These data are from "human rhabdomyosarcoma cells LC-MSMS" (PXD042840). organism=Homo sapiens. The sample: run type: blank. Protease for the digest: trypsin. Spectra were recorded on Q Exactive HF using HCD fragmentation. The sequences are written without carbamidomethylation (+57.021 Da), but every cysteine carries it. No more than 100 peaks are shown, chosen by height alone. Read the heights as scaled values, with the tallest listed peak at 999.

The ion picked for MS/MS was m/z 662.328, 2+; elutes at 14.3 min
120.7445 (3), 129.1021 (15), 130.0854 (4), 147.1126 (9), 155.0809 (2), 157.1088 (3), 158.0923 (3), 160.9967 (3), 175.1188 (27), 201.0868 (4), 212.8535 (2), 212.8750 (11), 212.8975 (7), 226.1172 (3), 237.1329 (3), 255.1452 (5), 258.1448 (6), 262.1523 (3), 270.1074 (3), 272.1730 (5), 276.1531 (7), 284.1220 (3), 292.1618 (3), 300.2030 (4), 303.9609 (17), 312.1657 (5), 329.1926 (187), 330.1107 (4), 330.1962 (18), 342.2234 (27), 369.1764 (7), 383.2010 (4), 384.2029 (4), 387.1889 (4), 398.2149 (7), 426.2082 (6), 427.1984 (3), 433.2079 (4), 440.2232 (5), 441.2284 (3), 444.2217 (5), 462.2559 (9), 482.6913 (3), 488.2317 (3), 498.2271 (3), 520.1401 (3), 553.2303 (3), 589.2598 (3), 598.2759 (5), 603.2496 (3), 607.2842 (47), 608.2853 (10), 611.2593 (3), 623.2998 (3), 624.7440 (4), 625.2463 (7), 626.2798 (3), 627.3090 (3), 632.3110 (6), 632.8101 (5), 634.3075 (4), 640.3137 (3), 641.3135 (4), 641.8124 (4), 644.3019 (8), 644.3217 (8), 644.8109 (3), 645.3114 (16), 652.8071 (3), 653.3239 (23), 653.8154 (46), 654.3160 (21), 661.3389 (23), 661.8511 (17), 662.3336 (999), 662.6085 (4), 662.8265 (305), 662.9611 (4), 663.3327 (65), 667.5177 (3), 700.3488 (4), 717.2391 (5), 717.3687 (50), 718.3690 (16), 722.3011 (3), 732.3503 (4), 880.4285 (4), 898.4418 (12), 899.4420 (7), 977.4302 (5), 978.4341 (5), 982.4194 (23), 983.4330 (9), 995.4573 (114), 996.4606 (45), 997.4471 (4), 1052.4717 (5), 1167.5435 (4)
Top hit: KGRPYDYN[+0.9840]GPR, 99%
Mods: deamidation on N8; Molecular formula: C58H86N18O18; Monoisotopic mass: 1322.6367 Da; Intensity explained: 30%; Bond coverage: 8 of 10; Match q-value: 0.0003; Stretches of unproven order: G2-R3, P4-Y5
Assignments:
175.1188: y1
272.1730: y2
329.1926: y3
444.2217: y4
607.2842: y5
722.3011: y6
982.4194: y8
598.2759: y10²⁺
342.2234: b3
717.3687: b6
880.4285: b7
995.4573: b8
498.2271: b8²⁺
1052.4717: b9
157.1088: y1-H2O
158.0923: y1-NH3
255.1452: y2-NH3
312.1657: y3-NH3
426.2082: y4-H2O
427.1984: y4-NH3
589.2598: y10-H2O²⁺
700.3488: b6-NH3
977.4302: b8-H2O
978.4341: b8-NH3
653.3239: p-H2O²⁺
653.8154: p-NH3²⁺
155.0809: int(GP)
270.1074: int(N[+0.9840]GP)
330.1962: y3 isotope
608.2853: y5 isotope
654.3160: p-NH3²⁺ isotope
718.3690: b6 isotope
996.4606: b8 isotope